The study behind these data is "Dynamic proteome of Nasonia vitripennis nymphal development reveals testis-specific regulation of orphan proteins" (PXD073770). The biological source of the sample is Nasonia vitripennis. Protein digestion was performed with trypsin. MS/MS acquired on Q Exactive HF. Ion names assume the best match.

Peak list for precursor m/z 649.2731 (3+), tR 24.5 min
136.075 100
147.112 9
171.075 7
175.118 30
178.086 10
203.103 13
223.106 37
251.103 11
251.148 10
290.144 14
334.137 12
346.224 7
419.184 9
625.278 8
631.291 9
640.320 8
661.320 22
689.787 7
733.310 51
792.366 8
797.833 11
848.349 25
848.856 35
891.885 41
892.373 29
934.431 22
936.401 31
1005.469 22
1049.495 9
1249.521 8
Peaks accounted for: 175.118 = y1 +R; 290.144 = y2 +D; 419.184 = y3 +E; 661.320 = y5 +NK; 934.431 = y7 +C(cam)L; 1005.469 = y8 +A; 1249.521 = y10 +DE; 625.278 = y10 2+; 689.787 = y11 2+ +E; 733.310 = y12 2+ +S; 797.833 = y13 2+ +E; 848.349 = y14 2+ +T; 891.885 = y15 2+ +S; 251.103 = b2 +YS; 334.137 = b3-H2O; 223.106 = a2; 136.075 = imm(Y); 848.856 = y14 2+ isotope
Possible peptides:
  YSTESEDEAC(cam)LNKEDR: 99%
Mods: carbamidomethylation on C10; Molecular formula: C77H120N22O35S; Theoretical neutral mass: 1944.8007 Da; Error: -1.7 ppm; Explained intensity: 76%; Bonds covered: 12 of 15; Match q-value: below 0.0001; Protein match: Glucose-methanol-choline oxidoreductase N-terminal domain-containing protein (A0A7M7G9C6); Measured neutral mass: 1944.797 Da; Residues the ladder does not order: D7-E8, C10-L11, N12-K13